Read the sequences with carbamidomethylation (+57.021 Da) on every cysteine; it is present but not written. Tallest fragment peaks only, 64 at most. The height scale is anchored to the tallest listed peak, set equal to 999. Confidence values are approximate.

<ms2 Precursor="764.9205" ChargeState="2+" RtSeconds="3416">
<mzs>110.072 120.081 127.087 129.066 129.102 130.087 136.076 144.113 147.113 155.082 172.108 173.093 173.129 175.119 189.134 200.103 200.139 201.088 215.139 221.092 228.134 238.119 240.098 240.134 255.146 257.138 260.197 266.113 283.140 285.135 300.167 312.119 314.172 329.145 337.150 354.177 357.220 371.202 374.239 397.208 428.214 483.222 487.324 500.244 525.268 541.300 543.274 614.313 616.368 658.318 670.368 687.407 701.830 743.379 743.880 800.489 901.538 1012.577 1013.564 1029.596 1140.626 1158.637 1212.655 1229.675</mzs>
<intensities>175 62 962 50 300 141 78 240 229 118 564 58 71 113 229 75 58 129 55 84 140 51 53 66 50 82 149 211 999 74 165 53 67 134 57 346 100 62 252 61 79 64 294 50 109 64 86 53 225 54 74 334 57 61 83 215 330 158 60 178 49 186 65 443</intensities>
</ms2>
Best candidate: K[Carbamyl]QAEQTLAELNIK
Match probability: 0.70
Alternatives: [Carbamyl]-KQAEQTLAELNIK - 0.20
Fragment matches (best match): b2-NH3 283.140, QA-CO internal 172.108, y11 1229.675, b3-NH3 354.177, y6 687.407, y8 901.538, y1-H2O 129.102, y4 487.324, y3 374.239, a1 144.113, y1 147.113, y5 616.368, y7 800.489, y10 1158.637, y9 1029.596, b2 300.167, y9-NH3 1012.577, y2 260.197, y1-NH3 130.087, LN internal 228.134, QAE internal 329.145, AE internal 201.088, AELN internal 428.214, QA internal 200.103, LAE internal 314.172, y11-NH3 1212.655, b4-NH3 483.222, b3 371.202, LN-CO internal 200.139, AE-CO internal 173.093, TL internal 215.139, b4 500.244, y10-H2O 1140.626

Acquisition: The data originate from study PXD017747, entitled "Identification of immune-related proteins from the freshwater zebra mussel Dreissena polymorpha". Material from Dreissena polymorpha was analysed. The sample was digested using trypsin. The instrument was Q Exactive HF.